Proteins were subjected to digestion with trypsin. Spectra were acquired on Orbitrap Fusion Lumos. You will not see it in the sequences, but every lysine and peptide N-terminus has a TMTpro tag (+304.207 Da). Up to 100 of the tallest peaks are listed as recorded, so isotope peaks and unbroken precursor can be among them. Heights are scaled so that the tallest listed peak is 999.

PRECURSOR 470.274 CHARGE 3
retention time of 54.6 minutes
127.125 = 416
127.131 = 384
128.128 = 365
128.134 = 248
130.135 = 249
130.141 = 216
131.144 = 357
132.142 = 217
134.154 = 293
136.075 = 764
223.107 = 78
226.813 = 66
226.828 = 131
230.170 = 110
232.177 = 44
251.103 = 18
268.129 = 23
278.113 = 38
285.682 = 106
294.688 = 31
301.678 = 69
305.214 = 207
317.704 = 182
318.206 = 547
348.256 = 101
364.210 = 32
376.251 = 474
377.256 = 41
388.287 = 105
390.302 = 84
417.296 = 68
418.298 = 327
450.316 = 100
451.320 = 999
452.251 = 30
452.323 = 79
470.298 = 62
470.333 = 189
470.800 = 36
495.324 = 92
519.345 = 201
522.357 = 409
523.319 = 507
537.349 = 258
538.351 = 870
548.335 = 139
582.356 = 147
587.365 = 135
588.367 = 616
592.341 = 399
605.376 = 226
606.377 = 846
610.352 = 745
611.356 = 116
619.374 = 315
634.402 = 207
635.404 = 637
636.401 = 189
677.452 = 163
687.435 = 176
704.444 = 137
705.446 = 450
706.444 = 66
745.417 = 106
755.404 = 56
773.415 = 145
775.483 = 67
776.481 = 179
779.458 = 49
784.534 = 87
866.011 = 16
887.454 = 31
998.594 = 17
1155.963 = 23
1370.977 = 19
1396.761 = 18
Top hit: AFSYNAK
Conf.: firm, 99%
Alternative assignments: none in contention
Modifications: only the fixed ones | Calculated mass: 1407.8007 Da | Intensity explained: 51% | Cleavages seen: 6 of 6 | Measured neutral mass: 1407.800 Da
Peak annotations: reporter ion (127.125), reporter ion (127.131), reporter ion (128.128), reporter ion (128.134), reporter ion (130.135), reporter ion (130.141), reporter ion (131.144), reporter ion (132.142), reporter ion (134.154), Y immonium (136.075), whole tag (305.214), a1 (348.256), b1 (376.251), b1 iso1 (377.256), y1 (451.320), y1 iso1 (452.323), a2 (495.324), y2 (522.357), b2 (523.319), a3 (582.356), b3-18 (592.341), b3 (610.352), b3 iso1 (611.356), y3-17 (619.374), a4 (745.417), b4-18 (755.404), b4 (773.415), b5 (887.454)